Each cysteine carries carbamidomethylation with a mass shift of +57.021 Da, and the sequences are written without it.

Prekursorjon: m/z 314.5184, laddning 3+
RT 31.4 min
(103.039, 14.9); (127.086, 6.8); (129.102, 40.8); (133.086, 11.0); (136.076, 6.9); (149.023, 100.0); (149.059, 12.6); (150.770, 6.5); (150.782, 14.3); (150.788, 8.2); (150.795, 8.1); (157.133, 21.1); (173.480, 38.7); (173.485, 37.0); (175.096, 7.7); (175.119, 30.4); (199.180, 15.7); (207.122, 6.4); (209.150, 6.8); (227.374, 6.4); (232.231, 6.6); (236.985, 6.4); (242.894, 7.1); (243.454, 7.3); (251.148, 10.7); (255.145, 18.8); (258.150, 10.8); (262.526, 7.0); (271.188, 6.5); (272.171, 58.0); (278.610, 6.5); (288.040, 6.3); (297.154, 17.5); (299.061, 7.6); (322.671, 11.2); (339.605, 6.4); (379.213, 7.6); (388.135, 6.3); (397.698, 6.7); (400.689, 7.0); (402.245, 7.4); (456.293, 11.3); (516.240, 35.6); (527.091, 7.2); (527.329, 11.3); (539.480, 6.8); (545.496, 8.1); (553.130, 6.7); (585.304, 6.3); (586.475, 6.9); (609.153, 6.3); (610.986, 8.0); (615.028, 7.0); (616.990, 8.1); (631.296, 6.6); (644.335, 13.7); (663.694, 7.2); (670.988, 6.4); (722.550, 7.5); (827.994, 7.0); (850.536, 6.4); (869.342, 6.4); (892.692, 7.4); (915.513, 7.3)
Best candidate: ALLKDEPR
Confidence: very strong, 99%
Modified residues: none
Calculated monoisotopic mass: 940.5342 Da
Matched intensity: 24%
Bonds covered: 5 of 7
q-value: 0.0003
Neutral mass: 940.533 Da
Matched peaks:
ion	m/z
y2	272.171
y4	516.240
y1	175.119
a2	157.133
y2-NH3	255.145
y5	644.335
y5²⁺	322.671
y6²⁺	379.213

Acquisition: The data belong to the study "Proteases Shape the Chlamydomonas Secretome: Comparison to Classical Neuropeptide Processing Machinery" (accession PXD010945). Origin (species): Chlamydomonas reinhardtii. The sample: material: soluble secretome of mating gametes; extract: SDS-PAGE gel slice, tryptic digest. The sample was digested using trypsin. MS2 spectra: HCD, acquired on Orbitrap Fusion.